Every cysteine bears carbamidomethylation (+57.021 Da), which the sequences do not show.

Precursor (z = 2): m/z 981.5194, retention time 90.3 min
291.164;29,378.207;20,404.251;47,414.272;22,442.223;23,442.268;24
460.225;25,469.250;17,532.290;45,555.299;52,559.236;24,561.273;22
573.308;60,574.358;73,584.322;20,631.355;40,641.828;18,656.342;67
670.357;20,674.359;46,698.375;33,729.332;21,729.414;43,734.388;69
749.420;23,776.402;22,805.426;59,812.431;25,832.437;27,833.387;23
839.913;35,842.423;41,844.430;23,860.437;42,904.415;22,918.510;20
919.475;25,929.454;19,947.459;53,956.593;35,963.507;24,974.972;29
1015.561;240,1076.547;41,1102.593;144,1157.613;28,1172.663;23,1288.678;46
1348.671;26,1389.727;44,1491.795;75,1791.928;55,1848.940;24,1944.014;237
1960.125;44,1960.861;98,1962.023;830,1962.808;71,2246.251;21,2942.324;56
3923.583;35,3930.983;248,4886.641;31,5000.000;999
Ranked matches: {"IGIGTMTWSPLACGLLSGK": "99%"}
Calculated mass: 1961.0114 Da | Mass error: +6.5 ppm | Explained intensity: 46% | Backbone bonds with an ion: 14 of 18 | Measured neutral mass: 1961.024 Da | Order not shown by the fragments: G4-T5, G14-L15, S17-K19
Peak assignments:
291.164;29 "y3",378.207;20 "?",404.251;47 "y4",414.272;22 "a5",442.223;23 "?",442.268;24 "b5"
460.225;25 "?",469.250;17 "?",532.290;45 "?",555.299;52 "b6-H2O",559.236;24 "?",561.273;22 "?"
573.308;60 "b6",574.358;73 "y6",584.322;20 "?",631.355;40 "?",641.828;18 "?",656.342;67 "b7-H2O"
670.357;20 "?",674.359;46 "b7",698.375;33 "?",729.332;21 "?",729.414;43 "?",734.388;69 "y7"
749.420;23 "?",776.402;22 "?",805.426;59 "y8",812.431;25 "?",832.437;27 "a8",833.387;23 "?"
839.913;35 "y16^2+",842.423;41 "b8-H2O",844.430;23 "?",860.437;42 "b8",904.415;22 "?",918.510;20 "y9"
919.475;25 "a9",929.454;19 "b9-H2O",947.459;53 "b9",956.593;35 "?",963.507;24 "?",974.972;29 "?"
1015.561;240 "y10",1076.547;41 "?",1102.593;144 "y11",1157.613;28 "b11",1172.663;23 "?",1288.678;46 "y12"
1348.671;26 "?",1389.727;44 "y13",1491.795;75 "?",1791.928;55 "y17",1848.940;24 "y18",1944.014;237 "?"
1960.125;44 "?",1960.861;98 "?",1962.023;830 "precursor",1962.808;71 "?",2246.251;21 "?",2942.324;56 "?"
3923.583;35 "?",3930.983;248 "?",4886.641;31 "?",5000.000;999 "?"

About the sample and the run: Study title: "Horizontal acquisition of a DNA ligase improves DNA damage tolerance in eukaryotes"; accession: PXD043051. Biological source: Adineta vaga. Sample conditions: material: whole animal soluble protein extract. Digestion was done with trypsin. Note that the instrument was timsTOF Pro.